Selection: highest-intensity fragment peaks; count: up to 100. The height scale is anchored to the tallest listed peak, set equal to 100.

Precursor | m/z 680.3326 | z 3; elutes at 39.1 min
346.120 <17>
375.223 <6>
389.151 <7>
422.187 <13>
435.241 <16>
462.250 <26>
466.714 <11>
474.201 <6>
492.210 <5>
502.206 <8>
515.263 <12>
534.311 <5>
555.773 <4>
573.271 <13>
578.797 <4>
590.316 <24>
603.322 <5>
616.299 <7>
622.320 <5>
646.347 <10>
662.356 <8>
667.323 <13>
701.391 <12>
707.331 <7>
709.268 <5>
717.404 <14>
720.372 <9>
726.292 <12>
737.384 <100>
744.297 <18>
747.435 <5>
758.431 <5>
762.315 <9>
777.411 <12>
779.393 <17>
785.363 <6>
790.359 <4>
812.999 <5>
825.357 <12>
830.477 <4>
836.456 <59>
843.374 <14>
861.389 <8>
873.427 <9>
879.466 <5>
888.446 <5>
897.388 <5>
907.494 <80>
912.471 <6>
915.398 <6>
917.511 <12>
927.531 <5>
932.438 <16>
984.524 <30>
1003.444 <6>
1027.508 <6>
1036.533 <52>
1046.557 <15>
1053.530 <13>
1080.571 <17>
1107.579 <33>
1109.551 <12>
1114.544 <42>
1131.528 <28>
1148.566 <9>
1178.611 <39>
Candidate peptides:
#1 ANC(cam)IDSTVAAEAVFQSEVK: confident, 99%
PTMs: carbamidomethylation on C3
Stretches of unproven order: A1-C3, I4-T7, E17-K19
Annotation: 375.223 [y3+], 462.250 [y4+], 590.316 [y5+], 737.384 [y6+], 836.456 [y7+], 907.494 [y8+], 1036.533 [y9+], 1107.579 [y10+], 1178.611 [y11+], 346.120 [b3+], 762.315 [b7+], 861.389 [b8+], 1003.444 [b10+], 720.372 [y6-NH3+], 744.297 [b7-H2O+], 843.374 [b8-H2O+], 915.398 [b9-NH3+], 389.151 [C(cam)ID internal], 492.210 [FQSE internal]

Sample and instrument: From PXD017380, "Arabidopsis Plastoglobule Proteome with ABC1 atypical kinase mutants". Species sampled: Arabidopsis thaliana. Conditions of this sample: strain: Col-0; time: 2.5 weeks growth; medium: soil, 16 hour photoperiod. Enzyme used for proteolysis: trypsin. MS instrument: Q Exactive.